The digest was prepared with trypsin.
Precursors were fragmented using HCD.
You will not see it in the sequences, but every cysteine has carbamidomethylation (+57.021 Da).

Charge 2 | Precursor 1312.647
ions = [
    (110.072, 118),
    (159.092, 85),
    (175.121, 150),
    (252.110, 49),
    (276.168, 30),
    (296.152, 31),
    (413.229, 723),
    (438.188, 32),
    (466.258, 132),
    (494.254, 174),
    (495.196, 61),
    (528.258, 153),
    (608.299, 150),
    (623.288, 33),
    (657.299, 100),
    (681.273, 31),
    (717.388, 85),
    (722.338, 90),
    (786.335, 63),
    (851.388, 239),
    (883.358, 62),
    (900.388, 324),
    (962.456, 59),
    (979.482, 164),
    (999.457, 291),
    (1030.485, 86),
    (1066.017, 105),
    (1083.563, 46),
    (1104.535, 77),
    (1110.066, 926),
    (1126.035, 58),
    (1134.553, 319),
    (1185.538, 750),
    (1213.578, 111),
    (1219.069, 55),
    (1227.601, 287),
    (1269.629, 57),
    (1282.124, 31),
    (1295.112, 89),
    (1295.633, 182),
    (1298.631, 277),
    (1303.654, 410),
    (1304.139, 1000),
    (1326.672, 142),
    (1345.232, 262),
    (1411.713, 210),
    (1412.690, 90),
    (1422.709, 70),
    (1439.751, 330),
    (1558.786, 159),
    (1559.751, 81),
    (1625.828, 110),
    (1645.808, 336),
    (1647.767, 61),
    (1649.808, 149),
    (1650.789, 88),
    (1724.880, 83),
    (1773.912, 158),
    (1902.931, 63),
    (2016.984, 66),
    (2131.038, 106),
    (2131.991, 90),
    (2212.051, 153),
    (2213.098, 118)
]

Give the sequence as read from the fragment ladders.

In neutral form, the 2+ precursor at m/z 1312.647 has a mass of 2623.279 Da.

The y series is read from the C-terminus and starts from water plus a proton (19.018):
y1 175.121: +156.103 = R
y2 276.168: +101.047 = T
y3 413.229: +137.061 = H
y4 528.258: +115.029 = D
y5 657.299: +129.041 = E
y6 786.335: +129.036 = E
y7 900.388: +114.053 = N
y8 999.457: +99.069 = V
y9 1185.538: +186.081 = W
y10 1298.631: +113.093 = L/I
y11 1411.713: +113.082 = L/I
y12 1558.786: +147.073 = F
y13 1645.808: +87.022 = S
y14 1773.912: +128.104 = K
y16 2016.984: +243.072 = a gap, perhaps D + Q, or E + N
y17 2131.038: +114.054 = N
From the last y ion to the intact peptide (MH+): 493.25 = a stretch that the mass alone does not identify

b-ion ladder, read starting at the N-terminus, from a single proton (1.007):
b? 494.254: +493.247 = a stretch that the mass alone does not identify
b? 608.299: +114.045 = N
b? 722.338: +114.039 = N
b? 851.388: +129.050 = E
b? 979.482: +128.094 = K
b? 1213.578: +234.096 = a gap, perhaps A + Y, or F + S, or H + P
b? 1326.672: +113.094 = L/I
b? 1439.751: +113.079 = L/I
b? 1625.828: +186.077 = W
b? 1724.880: +99.052 = V
b? 2212.051: +487.171 = a stretch that the mass alone does not identify
Taking water and the last b ion from MH+ leaves 394.23 = a stretch that the mass alone does not identify

What the steps support is (493.247 Da)NNEKSFLLWVNEEDHTR; they leave the rest open. Leu and Ile weigh the same, so both are written L.

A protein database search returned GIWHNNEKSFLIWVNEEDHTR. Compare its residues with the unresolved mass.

The gap of 493.247 is GIWH, calculated 493.244.
Calculated mass 2623.257 Da; observed 2623.279 Da.

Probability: 99%
Fragment assignments: imm. H at 110.072 | imm. W at 159.092 | y1 at 175.121 | HN internal at 252.110 | y2 at 276.168 | y3 at 413.229 | a4 at 466.258 | b4 at 494.254 | HNNE internal at 495.196 | y4 at 528.258 | b5 at 608.299 | y5 at 657.299 | b6 at 722.338 | y6 at 786.335 | b7 at 851.388 | y7-NH3 at 883.358 | y7 at 900.388 | b8-NH3 at 962.456 | b8 at 979.482 | y8 at 999.457 | y17^2 at 1066.017 | y18-NH3^2 at 1126.035 | y18^2 at 1134.553 | y9 at 1185.538 | b10 at 1213.578 | y19-NH3^2 at 1219.069 | y19^2 at 1227.601 | y10 at 1298.631 | precursor-H2O^2 at 1303.654 | precursor-NH3^2 at 1304.139 | b11 at 1326.672 | y11 at 1411.713 | b12-NH3 at 1422.709 | b12 at 1439.751 | y12 at 1558.786 | b13 at 1625.828 | y13 at 1645.808 | b14 at 1724.880 | y14 at 1773.912 | y15 at 1902.931 | y16 at 2016.984 | y17 at 2131.038 | b18 at 2212.051